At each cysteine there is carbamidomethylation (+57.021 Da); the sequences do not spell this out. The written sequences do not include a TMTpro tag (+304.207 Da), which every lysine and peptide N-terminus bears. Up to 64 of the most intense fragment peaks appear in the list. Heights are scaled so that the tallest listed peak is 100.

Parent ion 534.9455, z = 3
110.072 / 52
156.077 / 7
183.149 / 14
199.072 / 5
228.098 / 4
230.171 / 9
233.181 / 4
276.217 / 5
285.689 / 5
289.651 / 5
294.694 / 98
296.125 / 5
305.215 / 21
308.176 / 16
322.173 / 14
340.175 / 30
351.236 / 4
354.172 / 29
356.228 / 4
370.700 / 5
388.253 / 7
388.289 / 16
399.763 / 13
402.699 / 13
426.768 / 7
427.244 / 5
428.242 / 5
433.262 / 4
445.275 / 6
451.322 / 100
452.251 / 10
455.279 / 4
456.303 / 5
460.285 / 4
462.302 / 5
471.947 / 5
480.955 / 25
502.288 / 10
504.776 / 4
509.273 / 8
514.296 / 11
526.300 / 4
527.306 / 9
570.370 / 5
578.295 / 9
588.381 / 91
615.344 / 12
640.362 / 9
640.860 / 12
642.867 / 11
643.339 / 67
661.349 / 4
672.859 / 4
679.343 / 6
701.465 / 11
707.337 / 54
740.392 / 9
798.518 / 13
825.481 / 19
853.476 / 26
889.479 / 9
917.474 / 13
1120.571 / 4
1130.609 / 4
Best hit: M(ox)GS(ph)EPIHK
Estimated probability: 0.99
Other possibilities: -
PTMs: oxidation on M1 and phosphorylation on S3
Precursor error: +0.8 ppm
Share of listed intensity explained: 53%
Backbone bonds with an ion: 6 of 7
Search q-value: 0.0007
Measured neutral mass: 1601.815 Da
Explained peaks:
451.322,y1
294.694,y2²⁺
588.381,y2
707.337,b4-H3PO4
110.072,imm H
305.215,tag ion
399.763,y4²⁺
917.474,b6-H3PO4
798.518,y4
701.465,y3
452.251,b1
502.288,parent-H3PO4³⁺
527.306,y7-H3PO4²⁺
578.295,b3-H3PO4
509.273,b2
445.275,b2-CH4SO
570.370,y2-H2O
351.236,y3²⁺
455.279,y5-H2O²⁺

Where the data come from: This one is from Plasmodium falciparum 3D7. Recorded for this sample: strain: 3D7; material: schizonts; treatment: compound 2 for 2 h then washout for 15 min; extract: phosphopeptides (SMOAC TiO2 and Fe-NTA), high pH reversed-phase fraction; tmt mix: PKG-GFP control, pkg T695A and pkg T695E lines (rapamycin treated), 3 biological x 2 technical replicates; fraction: 4. Peptides were generated by digestion with trypsin. Instrument: Orbitrap Eclipse; fragmentation: HCD.